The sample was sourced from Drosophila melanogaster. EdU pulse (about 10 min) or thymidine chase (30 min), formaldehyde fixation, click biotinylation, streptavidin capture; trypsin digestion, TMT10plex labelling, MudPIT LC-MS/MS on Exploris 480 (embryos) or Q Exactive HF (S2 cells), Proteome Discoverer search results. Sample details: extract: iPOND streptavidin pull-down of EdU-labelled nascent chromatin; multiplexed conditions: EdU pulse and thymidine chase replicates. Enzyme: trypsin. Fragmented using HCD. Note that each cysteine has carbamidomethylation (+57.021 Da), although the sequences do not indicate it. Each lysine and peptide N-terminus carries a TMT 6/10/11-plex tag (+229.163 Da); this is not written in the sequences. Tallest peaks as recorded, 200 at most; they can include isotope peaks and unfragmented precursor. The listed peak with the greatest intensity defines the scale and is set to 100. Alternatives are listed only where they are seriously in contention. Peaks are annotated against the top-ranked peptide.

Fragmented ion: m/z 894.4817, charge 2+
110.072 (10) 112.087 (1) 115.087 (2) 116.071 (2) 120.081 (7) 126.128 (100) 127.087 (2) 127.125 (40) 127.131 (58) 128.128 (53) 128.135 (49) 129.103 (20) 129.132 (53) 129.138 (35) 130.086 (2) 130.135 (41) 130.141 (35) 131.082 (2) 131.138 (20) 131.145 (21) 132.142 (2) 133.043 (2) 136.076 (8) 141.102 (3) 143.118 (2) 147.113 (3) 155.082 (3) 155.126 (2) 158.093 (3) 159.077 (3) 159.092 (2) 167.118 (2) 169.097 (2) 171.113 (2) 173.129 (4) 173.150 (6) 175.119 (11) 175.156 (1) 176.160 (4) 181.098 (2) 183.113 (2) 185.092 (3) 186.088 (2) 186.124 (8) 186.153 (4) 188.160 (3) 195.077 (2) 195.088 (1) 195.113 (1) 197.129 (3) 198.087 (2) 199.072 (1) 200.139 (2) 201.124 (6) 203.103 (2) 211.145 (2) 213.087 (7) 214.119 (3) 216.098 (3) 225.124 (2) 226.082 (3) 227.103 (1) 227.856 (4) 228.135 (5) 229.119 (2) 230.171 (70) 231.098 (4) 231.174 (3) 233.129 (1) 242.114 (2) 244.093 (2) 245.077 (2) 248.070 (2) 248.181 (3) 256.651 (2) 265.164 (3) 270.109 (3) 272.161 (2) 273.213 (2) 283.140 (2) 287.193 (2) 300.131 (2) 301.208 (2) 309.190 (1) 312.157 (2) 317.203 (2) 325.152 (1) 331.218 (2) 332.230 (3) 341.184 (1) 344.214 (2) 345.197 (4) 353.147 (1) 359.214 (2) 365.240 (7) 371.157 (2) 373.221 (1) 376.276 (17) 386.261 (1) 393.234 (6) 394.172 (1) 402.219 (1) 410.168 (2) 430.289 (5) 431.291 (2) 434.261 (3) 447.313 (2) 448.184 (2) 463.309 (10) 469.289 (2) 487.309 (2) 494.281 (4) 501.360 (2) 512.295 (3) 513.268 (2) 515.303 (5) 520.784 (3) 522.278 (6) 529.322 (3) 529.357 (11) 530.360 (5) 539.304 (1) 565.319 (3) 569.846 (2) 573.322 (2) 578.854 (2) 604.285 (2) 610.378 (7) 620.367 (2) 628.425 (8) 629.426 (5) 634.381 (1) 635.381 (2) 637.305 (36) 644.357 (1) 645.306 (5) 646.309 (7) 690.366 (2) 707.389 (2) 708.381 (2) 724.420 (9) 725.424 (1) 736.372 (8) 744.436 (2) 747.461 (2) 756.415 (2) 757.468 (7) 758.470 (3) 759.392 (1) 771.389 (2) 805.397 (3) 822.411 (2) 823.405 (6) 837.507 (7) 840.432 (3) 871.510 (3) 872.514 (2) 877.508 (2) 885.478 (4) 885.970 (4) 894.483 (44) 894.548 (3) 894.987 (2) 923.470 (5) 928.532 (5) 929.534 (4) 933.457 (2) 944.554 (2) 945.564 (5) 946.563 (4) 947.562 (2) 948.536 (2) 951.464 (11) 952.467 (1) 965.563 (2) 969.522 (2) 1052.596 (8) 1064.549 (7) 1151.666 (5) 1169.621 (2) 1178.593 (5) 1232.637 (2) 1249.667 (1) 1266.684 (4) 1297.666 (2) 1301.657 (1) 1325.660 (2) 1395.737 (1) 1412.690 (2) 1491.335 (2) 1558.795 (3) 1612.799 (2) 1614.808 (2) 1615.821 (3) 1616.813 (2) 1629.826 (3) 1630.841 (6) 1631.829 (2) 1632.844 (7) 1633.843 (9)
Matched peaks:
y1: 376.276
y2: 463.309
y3: 610.378
y4: 724.420
y5: 837.507
y6: 965.563
y7: 1052.596
y8: 1151.666
y9: 1266.684
y10: 1395.737
b1: 393.234
b2: 522.278
b3: 637.305
b4: 736.372
b5: 823.405
b6: 951.464
b7: 1064.549
b8: 1178.593
b9: 1325.660
b10: 1412.690
y4-NH3: 707.389
y6-NH3: 948.536
y9-NH3: 1249.667
b5-H2O: 805.397
b6-H2O: 933.457
a1: 365.240
a2: 494.281
a4: 708.381
a6: 923.470
a9: 1297.666
precursor-H2O 2+: 885.478
precursor 2+: 894.483
immonium F: 120.081
immonium Y: 136.076
whole tag: 230.171
reporter ion: 126.128
reporter ion: 127.125
reporter ion: 127.131
reporter ion: 128.128
reporter ion: 128.135
reporter ion: 129.132
reporter ion: 129.138
reporter ion: 130.135
reporter ion: 130.141
reporter ion: 131.138
reporter ion: 131.145
reporter ion isotope: 132.142
whole tag isotope: 231.174
y4 isotope: 725.424
precursor 2+ isotope: 894.987
b6 isotope: 952.467
Sequence: YEDVSQLNFSK - almost certain
Monoisotopic mass: 1786.9507 Da
Intensity explained: 66%
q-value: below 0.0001
From protein: DREF transcription factor (Dref, O96083)
Protein positions: 17-27
Measured neutral mass: 1786.949 Da